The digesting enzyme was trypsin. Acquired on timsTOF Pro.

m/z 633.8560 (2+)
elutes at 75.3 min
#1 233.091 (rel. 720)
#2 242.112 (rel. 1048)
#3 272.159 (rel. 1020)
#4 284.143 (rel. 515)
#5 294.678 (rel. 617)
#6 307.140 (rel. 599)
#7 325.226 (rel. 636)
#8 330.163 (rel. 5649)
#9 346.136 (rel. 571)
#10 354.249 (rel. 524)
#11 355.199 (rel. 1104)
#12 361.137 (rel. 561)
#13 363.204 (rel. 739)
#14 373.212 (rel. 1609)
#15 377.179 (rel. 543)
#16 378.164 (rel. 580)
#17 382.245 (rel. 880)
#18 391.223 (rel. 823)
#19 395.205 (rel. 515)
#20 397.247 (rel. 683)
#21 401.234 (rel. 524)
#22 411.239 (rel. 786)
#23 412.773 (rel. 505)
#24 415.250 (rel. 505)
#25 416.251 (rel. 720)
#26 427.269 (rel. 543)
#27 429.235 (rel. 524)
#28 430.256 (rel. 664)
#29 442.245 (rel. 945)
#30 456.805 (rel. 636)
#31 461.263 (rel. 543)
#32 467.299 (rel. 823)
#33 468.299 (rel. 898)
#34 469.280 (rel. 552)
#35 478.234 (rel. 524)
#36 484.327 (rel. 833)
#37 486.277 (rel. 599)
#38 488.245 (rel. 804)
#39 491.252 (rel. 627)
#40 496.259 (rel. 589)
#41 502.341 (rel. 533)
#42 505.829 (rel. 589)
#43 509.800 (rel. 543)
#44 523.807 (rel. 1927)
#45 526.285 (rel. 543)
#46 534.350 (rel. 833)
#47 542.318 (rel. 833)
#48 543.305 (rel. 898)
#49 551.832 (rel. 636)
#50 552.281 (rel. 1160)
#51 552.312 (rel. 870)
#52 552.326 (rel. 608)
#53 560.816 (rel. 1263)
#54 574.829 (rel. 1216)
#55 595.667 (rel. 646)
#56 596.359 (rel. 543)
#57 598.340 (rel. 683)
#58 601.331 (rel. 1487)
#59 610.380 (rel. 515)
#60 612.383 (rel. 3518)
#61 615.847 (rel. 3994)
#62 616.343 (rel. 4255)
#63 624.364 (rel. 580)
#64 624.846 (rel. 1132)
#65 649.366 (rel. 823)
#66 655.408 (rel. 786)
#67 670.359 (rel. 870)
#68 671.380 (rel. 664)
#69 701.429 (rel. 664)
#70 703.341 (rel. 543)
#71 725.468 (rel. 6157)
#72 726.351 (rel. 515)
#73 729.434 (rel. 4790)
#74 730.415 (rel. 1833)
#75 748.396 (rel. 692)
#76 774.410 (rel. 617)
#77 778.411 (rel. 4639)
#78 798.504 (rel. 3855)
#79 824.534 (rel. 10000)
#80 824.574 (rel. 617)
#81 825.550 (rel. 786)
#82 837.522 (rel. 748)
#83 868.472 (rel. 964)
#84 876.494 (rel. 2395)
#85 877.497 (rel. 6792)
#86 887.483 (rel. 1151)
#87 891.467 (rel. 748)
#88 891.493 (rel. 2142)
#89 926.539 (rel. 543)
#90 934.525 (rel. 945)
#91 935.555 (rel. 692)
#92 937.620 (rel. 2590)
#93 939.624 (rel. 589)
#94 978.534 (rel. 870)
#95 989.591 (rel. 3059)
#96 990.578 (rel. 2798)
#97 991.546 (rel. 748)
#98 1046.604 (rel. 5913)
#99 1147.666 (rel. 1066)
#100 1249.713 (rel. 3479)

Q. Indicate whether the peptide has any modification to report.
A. No modifications to list.

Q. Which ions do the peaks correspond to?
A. 391.223 y4, 325.226 b3 +KPV, 382.245 b4 +G, 469.280 b5 +S, 616.343 b6 +F, 729.434 b7 +L, 876.494 b8 +F, 989.591 b9 +L, 1046.604 b10 +G, 523.807 b10^2, 1147.666 b11 +T, 373.212 y4-18, 598.340 b6-18, 354.249 a4, 624.846 precursor-18^2

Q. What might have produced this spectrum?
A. KPVGSFLFLGTT
Confidence: 99%

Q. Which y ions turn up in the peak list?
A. y4.

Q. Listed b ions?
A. b3, b4, b5, b6, b7, b8, b9, b10 and b11.

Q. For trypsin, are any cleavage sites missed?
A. It has none.

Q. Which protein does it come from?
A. Chaperone protein ClpB (clpB, A5FED1), residues 594 to 605.